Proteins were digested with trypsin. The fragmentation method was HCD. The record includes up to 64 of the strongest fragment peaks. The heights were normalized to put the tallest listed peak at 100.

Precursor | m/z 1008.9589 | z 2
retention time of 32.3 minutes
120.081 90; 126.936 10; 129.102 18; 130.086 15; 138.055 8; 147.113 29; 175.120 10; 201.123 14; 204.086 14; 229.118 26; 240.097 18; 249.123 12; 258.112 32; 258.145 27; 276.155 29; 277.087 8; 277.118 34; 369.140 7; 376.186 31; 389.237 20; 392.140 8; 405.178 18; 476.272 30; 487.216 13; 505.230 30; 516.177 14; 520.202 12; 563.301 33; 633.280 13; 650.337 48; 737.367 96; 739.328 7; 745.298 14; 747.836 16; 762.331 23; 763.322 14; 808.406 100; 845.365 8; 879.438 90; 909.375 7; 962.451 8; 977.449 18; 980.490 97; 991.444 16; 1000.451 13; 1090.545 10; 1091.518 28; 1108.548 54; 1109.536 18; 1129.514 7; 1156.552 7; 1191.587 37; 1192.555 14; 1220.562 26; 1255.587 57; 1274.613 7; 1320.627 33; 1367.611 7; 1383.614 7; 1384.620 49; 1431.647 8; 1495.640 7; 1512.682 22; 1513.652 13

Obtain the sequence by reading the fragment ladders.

Precursor (2+) at m/z 1008.9589: neutral mass 2015.903 Da.

y ladder from the C-terminus, baseline water + proton = 19.018:
y1 147.113: +128.095 = K
y2 276.155: +129.042 = E
y3 389.237: +113.082 = L/I
y4 476.272: +87.035 = S
y5 563.301: +87.029 = S
y6 650.337: +87.036 = S
y7 737.367: +87.030 = S
y8 808.406: +71.039 = A
y9 879.438: +71.032 = A
y10 980.490: +101.052 = T
y11 1108.548: +128.058 = Q
y12 1255.587: +147.039 = M(+15.99)
y13 1384.620: +129.033 = E
y14 1512.682: +128.062 = Q
Difference between MH+ and the last y ion: 504.23 = residues not identified by this step

Take a proton (1.007) as the start and read the b series from the N-terminus:
b2 229.118: +228.111 = a mass that would fit D + L/I, or E + V, or M + P
b3 376.186: +147.068 = F
b4 505.230: +129.044 = E
b5 633.280: +128.050 = Q
b6 762.331: +129.051 = E
b7 909.375: +147.044 = M(+15.99)

The steps fix <228.111>FEQEM[+15.9949]QTAASSSSLEK, where a mass stands for residues that they leave open. Any L could be I.

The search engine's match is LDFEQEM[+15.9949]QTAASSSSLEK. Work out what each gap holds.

228.111 = LD (calculated 228.111)
Its calculated mass is 2015.899 Da, and the precursor gives 2015.903.

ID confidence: secure
Peak assignments:
y8 808.406
y10 980.490
y7 737.367
y9 879.438
immonium F 120.081
y12 1255.587
y11 1108.548
y13 1384.620
y6 650.337
y12-CH4SO 1191.587
internal FE 277.118
y5 563.301
y13-CH4SO 1320.627
b3 376.186
y4 476.272
b4 505.230
y1 147.113
y2 276.155
y11-NH3 1091.518
y2-H2O 258.145
b2 229.118
b6 762.331
y14 1512.682
y3 389.237
internal FEQ 405.178
y1-H2O 129.102
y14-H2O(2+) 747.836
y1-NH3 130.086
b6-NH3 745.298
a2 201.123
b5 633.280
p-NH3(2+) 1000.451
b4-H2O 487.216
internal FE-CO 249.123
internal DFEQ 520.202
y11-H2O 1090.545
internal EM[+15.9949] 277.087
b7-CH4SO 845.365
y13-NH3 1367.611
y14-NH3 1495.640
b7 909.375